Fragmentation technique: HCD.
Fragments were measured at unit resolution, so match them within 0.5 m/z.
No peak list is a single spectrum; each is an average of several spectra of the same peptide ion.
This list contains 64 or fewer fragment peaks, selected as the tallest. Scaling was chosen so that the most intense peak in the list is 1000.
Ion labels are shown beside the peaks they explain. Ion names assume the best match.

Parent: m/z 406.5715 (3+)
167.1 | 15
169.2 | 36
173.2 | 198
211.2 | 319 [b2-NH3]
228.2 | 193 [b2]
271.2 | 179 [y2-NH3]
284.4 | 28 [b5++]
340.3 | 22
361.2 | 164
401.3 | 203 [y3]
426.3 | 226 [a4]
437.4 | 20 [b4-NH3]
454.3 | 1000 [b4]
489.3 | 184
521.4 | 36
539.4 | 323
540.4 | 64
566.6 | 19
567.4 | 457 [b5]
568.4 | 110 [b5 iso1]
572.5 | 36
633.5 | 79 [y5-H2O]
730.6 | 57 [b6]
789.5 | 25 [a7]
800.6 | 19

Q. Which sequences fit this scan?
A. {"ARPELYSILR": 0.99}

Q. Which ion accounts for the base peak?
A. The peak at m/z 454.3 is assigned to b4, which represents the first 4 residues (ARPE), charge 1+.

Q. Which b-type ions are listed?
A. b2, b4, b5 and b6.

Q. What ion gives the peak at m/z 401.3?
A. It is y3 at m/z 401.3: the last 3 residues (ILR), charge 1+.

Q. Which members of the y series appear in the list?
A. y3.